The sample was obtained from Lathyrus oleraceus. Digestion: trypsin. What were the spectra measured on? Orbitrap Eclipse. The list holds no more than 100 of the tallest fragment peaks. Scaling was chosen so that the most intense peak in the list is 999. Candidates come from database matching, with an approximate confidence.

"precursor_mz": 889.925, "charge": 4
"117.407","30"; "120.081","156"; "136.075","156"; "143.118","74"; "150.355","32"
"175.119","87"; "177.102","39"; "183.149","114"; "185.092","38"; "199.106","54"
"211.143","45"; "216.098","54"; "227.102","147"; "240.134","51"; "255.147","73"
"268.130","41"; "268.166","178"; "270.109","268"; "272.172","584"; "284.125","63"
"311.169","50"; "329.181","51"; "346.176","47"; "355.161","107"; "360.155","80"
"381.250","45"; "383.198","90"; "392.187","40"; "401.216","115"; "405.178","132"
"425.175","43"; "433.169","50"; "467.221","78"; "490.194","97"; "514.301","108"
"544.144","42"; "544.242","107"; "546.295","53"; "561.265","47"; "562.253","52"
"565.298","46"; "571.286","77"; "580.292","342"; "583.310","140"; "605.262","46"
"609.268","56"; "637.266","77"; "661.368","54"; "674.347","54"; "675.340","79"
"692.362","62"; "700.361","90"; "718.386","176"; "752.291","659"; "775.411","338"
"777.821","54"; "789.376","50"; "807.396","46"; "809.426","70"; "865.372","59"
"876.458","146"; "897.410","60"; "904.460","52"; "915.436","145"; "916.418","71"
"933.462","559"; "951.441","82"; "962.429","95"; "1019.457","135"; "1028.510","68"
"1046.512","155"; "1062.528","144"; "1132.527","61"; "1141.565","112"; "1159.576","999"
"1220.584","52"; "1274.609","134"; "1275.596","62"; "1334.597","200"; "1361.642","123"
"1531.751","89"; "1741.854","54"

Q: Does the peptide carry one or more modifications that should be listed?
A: Negative.

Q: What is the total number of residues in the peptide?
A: The peptide is 34 residues long.

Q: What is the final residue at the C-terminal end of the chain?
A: Arginine, R.

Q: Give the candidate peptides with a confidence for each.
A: QSLSYLDGSLPGDYGFDPLGLSDPEGTGGFIEPR
Confidence in the match: confident, 99%

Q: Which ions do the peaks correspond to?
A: 1159.576 -> y11 | 272.172 -> y2 | 580.292 -> y11^2 | 775.411 -> y7 | 270.109 -> int(PGD) | 268.166 -> int(LPG) | 718.386 -> y6 | 120.081 -> Imm-F | 136.075 -> Imm-Y | 1046.512 -> b10-18 | 227.102 -> int(PE) | 876.458 -> y8 | 1062.528 -> y10 | 583.310 -> int(PLGLSD) | 1274.609 -> y12 | 1361.642 -> y13 | 401.216 -> y3 | 183.149 -> int(LP-28) | 1141.565 -> y11-18 | 514.301 -> y4 | 490.194 -> int(PGDYG) | 383.198 -> y3-18 | 1531.751 -> y15 | 175.119 -> y1 | 951.441 -> b9 | 360.155 -> int(FDP) | 675.340 -> b6-17 | 637.266 -> int(PGDYGF) | 571.286 -> y11-18^2 | 255.147 -> y2-17 | 284.125 -> int(PEG) | 692.362 -> b6 | 661.368 -> y5 | 674.347 -> b6-18 | 199.106 -> int(PE-28) | 1741.854 -> y17 | 216.098 -> b2 | 562.253 -> b5-17 | 329.181 -> b3 | 433.169 -> int(PGDY) | 311.169 -> b3-18 | 789.376 -> b7-18 | 561.265 -> b5-18 | 807.396 -> b7 | 381.250 -> int(PLGL) | 211.143 -> int(LP)

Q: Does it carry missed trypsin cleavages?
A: Count: 0.

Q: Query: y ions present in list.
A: y1, y2, y3, y4, y5, y6, y7, y8, y10, y11, y12, y13, y15 and y17.